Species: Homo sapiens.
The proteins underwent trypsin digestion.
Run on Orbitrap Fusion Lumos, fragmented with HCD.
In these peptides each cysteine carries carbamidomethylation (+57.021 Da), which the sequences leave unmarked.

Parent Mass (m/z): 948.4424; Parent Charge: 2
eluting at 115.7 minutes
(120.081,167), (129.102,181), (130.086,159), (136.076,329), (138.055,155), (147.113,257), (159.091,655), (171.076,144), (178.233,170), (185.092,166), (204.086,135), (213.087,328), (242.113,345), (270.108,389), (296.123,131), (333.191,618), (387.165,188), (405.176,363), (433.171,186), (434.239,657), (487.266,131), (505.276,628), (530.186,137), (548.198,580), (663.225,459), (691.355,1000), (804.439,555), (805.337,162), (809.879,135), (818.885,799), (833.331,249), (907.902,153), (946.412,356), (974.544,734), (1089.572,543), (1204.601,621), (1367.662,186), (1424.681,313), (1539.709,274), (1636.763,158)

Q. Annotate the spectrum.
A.
| m/z | ion |
|---|---|
| 147.113 | y1 |
| 333.191 | y2 |
| 434.239 | y3 |
| 505.276 | y4 |
| 691.355 | y5 |
| 804.439 | y6 |
| 974.544 | y8 |
| 1089.572 | y9 |
| 1204.601 | y10 |
| 1367.662 | y11 |
| 1424.681 | y12 |
| 1539.709 | y13 |
| 1636.763 | y14 |
| 818.885 | y14^2 |
| 129.102 | y1-H2O |
| 130.086 | y1-NH3 |
| 487.266 | y4-H2O |
| 809.879 | y14-H2O^2 |
| 242.113 | b3-H2O |
| 185.092 | internal-PN[+0.9840]-CO |
| 213.087 | internal-PN[+0.9840] |
| 270.108 | internal-PN[+0.9840]G |
| 433.171 | internal-PN[+0.9840]GY |
| 548.198 | internal-PN[+0.9840]GYD |
| 663.225 | internal-PN[+0.9840]GYDN[+0.9840] |
| 136.076 | Imm-Y |
| 159.091 | Imm-W |

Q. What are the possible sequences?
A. {"ASTPN[+0.9840]GYDN[+0.9840]GIIWATWK": "99%"}

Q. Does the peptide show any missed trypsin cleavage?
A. Zero missed sites.